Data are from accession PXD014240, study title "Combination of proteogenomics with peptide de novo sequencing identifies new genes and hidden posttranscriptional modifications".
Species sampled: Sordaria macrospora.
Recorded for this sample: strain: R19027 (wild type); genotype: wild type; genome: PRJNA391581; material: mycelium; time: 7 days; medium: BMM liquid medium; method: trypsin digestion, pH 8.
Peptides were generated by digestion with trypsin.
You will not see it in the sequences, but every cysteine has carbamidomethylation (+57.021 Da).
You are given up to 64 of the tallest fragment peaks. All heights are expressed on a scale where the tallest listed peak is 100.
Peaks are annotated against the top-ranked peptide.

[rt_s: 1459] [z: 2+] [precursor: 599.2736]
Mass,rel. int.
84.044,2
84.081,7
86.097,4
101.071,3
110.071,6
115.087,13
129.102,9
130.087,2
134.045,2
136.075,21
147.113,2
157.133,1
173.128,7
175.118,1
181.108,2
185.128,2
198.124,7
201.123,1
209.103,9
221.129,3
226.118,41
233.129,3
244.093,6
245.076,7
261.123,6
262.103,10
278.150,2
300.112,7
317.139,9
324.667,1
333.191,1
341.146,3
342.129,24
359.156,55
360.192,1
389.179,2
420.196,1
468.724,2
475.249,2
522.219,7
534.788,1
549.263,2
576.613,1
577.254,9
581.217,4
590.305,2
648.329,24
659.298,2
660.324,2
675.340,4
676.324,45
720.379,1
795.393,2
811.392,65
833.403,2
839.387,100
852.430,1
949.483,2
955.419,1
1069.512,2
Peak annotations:
84.044 imm Q-NH3
101.071 imm Q
134.045 y1
136.075 imm Y
198.124 internal PQ-CO
226.118 internal PQ
233.129 internal PY-CO
244.093 y2-H2O
245.076 y2-NH3
261.123 internal PY
262.103 y2
300.112 b2-NH3
317.139 b2
341.146 y3-H2O
342.129 y3-NH3
359.156 y3
360.192 internal PYV
389.179 internal YPQ
420.196 b6^2+
468.724 b7^2+
522.219 y4
549.263 a4
577.254 b4
648.329 a5
659.298 b5-NH3
676.324 b5
811.392 a6
839.387 b6
Suggested sequence: CRPYVYPQD
Reliability: very high
Alternatives: none
Modified residues: only the fixed ones | Molecular formula: C53H76N14O16S | Bond coverage: 6 of 8 | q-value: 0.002 | Neutral mass: 1196.533 Da | Residues the ladder does not order: C1-R2, P3-Y4